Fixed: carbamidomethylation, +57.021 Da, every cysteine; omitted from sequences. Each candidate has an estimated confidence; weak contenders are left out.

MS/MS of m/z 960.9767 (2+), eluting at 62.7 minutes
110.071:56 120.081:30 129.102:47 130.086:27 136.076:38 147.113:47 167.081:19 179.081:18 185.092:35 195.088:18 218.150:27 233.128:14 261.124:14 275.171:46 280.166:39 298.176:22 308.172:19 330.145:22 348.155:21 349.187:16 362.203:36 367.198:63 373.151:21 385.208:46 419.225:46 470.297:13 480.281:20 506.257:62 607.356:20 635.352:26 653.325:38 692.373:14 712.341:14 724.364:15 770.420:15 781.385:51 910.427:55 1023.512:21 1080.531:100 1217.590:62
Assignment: [Carbamyl]-YPSLSLHGIEGAFSGSGAK (0.99)
PTMs: carbamylation on the N-terminus | Formula: C85H129N23O28 | Calculated monoisotopic mass: 1919.9377 Da | Intensity explained: 81% | Backbone bonds with an ion: 13 of 18 | Protein match: Cytosolic non-specific dipeptidase (CNDP2, Q96KP4) | Neutral mass: 1919.939 Da
Labelled peaks: 1080.531 y12; 1217.590 y13; 506.257 y6; 110.071 imm(H); 910.427 y10; 781.385 y9; 147.113 y1; 129.102 y1-H2O; 275.171 y3; 385.208 internal-PSLS; 419.225 y5; 280.166 internal-PSL-H2O; 653.325 y7; 136.076 imm(Y); 362.203 y4; 185.092 internal-PS; 120.081 imm(F); 218.150 y2; 130.086 y1-NH3; 635.352 internal-PSLSLH; 298.176 internal-PSL; 1023.512 y11; 373.151 b3-H2O; 308.172 internal-LHG; 167.081 internal-PS-H2O; 179.081 a1; 195.088 internal-HG; 724.364 y8

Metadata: The material is from Homo sapiens. Conditions of this sample: clinical group: histologically normal; time: adult; material: CD4+ T cells; extract: basic reversed-phase peptide fractionation; method: basic reversed-phase fractionation, LTQ Orbitrap Velos; fraction: 13. Proteins were cut into peptides with trypsin. Fragmentation = HCD.